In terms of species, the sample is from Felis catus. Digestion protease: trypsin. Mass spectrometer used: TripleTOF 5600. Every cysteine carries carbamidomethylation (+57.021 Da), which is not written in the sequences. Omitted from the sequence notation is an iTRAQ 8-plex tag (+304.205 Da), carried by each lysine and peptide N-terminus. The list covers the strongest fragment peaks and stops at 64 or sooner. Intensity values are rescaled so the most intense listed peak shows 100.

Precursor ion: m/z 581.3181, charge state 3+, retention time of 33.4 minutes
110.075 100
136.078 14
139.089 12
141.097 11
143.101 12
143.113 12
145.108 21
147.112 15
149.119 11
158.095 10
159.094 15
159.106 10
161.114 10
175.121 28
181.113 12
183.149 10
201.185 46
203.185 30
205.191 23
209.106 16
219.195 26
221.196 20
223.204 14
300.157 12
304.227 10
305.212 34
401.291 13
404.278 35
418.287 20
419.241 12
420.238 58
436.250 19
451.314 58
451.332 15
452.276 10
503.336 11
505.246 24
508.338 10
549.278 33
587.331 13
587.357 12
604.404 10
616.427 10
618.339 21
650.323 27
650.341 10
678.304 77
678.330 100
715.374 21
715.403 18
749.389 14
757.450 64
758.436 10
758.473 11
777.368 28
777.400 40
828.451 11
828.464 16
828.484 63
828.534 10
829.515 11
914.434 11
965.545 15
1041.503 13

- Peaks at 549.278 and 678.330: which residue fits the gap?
  The distance between the peaks is 129.052, which fits the residue mass of glutamate (E), 129.043.

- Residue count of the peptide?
  A total of 13 residues.

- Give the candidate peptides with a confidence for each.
  DEEVHAGLGELLR (90%)

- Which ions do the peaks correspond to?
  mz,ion
158.095,y1-NH3+
175.121,y1+
300.157,internal LGE
305.212,cleaved tag
401.291,y3+
420.238,b1+
549.278,b2+
587.357,y5+
650.323,a3+
678.330,b3+
749.389,a4+
757.450,y7+
777.400,b4+
828.484,y8+
914.434,b5+
965.545,y9+

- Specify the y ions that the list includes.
  y1, y3, y5, y7, y8 and y9.

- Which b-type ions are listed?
  b1, b2, b3, b4 and b5.

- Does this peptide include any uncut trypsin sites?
  Count: 0.

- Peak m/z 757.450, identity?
  The signal at m/z 757.450 is annotated y7+: the last 7 residues (GLGELLR), charge 1+.